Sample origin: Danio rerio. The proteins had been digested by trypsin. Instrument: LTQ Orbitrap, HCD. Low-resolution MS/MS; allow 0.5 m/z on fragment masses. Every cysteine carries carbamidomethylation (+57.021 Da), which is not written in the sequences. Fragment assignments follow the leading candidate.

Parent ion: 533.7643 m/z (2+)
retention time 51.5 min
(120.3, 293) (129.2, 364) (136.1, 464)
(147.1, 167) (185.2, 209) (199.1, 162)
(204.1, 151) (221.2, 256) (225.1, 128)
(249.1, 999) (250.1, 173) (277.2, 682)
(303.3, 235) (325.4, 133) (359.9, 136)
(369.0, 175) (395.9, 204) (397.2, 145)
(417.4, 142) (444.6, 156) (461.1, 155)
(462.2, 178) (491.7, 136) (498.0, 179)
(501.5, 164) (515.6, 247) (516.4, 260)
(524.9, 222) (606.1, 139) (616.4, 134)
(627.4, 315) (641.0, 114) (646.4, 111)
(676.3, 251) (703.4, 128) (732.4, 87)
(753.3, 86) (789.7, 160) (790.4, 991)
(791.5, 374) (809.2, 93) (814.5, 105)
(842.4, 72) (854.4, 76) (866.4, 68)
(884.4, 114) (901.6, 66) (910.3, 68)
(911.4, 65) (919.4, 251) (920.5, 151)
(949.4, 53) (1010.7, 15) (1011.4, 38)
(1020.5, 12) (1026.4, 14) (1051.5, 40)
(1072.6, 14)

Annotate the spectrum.
147.1 = y(1) | 461.1 = y(4) | 703.4 = y(6) | 790.4 = y(7) | 395.9 = y(7)^2 | 919.4 = y(8) | 277.2 = b(2) | 606.1 = b(5) | 129.2 = y(1)-H2O | 901.6 = y(8)-H2O | 249.1 = a(2) | 524.9 = precursor-H2O^2 | 791.5 = y(7) isotope

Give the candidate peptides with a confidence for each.
M[+15.9949]ESKNGKEK
Reliability: almost certain
Next best: none close

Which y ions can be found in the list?
y1, y4, y6, y7 and y8.